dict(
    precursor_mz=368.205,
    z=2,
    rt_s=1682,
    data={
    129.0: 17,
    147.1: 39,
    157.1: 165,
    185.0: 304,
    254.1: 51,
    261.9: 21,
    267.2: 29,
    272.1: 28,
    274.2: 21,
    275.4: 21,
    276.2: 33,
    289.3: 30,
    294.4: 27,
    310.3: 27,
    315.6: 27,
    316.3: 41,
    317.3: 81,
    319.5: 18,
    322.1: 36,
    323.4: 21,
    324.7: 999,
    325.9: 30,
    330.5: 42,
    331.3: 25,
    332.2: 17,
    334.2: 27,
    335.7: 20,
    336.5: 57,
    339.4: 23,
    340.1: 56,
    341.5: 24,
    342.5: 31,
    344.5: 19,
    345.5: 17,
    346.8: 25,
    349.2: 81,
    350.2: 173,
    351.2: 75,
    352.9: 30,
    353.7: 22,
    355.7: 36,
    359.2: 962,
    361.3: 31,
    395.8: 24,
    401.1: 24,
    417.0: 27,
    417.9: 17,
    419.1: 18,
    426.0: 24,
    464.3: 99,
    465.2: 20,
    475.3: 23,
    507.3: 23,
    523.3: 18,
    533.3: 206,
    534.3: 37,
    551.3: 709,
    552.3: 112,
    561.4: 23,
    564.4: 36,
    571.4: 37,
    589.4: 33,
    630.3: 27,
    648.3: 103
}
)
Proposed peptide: SPSFGLK
Probability correct: 98%
Modifications: none
Formula: C34H54N8O10
Theoretical neutral mass: 734.3963 Da
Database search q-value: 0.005
Species: Homo sapiens
Precursor neutral mass: 734.395 Da
Order taken from the database: G5-L6
Annotation: y1 (147.1), a2 (157.1), b2 (185.0), b3-H2O (254.1), b3 (272.1), y3 (317.3), y6++ (324.7), precursor-H2O++ (359.2), b4-H2O (401.1), y4 (464.3), y4 iso1 (465.2), y5-H2O (533.3), y5 (551.3), y5 iso1 (552.3), a6 (561.4), b6-H2O (571.4), b6 (589.4), y6-H2O (630.3), y6 (648.3)

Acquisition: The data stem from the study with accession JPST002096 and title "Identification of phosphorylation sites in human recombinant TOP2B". Sample organism: Homo sapiens. The sample: strain: HEK293 (protein source); material: recombinant deubiquitinated TOP2B protein, gel band; treatment: ERK2 kinase; method: nano C18 LC-MS/MS, LTQ-Orbitrap Velos Pro, CID top-10. The protease here was trypsin. Dissociation method: CID. Expect fragment mass errors of up to 0.5 m/z.